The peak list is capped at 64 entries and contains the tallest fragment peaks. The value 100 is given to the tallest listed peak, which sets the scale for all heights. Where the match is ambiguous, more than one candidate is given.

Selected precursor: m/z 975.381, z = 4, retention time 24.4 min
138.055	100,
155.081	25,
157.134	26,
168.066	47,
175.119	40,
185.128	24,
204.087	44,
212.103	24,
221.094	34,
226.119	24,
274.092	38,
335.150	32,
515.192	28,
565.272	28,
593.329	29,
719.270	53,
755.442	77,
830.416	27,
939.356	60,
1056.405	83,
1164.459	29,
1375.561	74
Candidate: LAADGHSC(cam)EDPC(cam)AHAPC(cam)EQQC(cam)EPGGPQGYSC(cam)HC(cam)R
ID confidence: 90%
Elemental formula: C153H228N52O57S6
Explained intensity: 58%
Source protein: Endosialin (CD248, A0A3Q2HA78)
Protein positions: 264-297
Order not shown by the fragments: L1-A2, A3-H6, S7-D10, P11-E22, P23-G25, P26-Q27, G28-Y29, S30-H32
What each peak is:
- 155.081: PG internal
- 157.134: a2
- 175.119: y1
- 185.128: b2
- 212.103: PGG internal
- 226.119: PQ internal
- 335.150: y2
- 515.192: PC(cam)EQ internal
- 565.272: b6
- 719.270: y5
- 939.356: y7
- 1056.405: b10
- 1164.459: y9
- 1375.561: y12

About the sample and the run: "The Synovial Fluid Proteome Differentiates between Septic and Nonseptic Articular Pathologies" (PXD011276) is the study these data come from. The sample under study is from Equus caballus. Conditions of this sample: material: synovial fluid; health: healthy; collection: post mortem, abattoir; extract: ProteoMiner low-abundance protein enrichment, on-bead tryptic digest. Cleavage enzyme: trypsin. The peptides were measured on Q Exactive.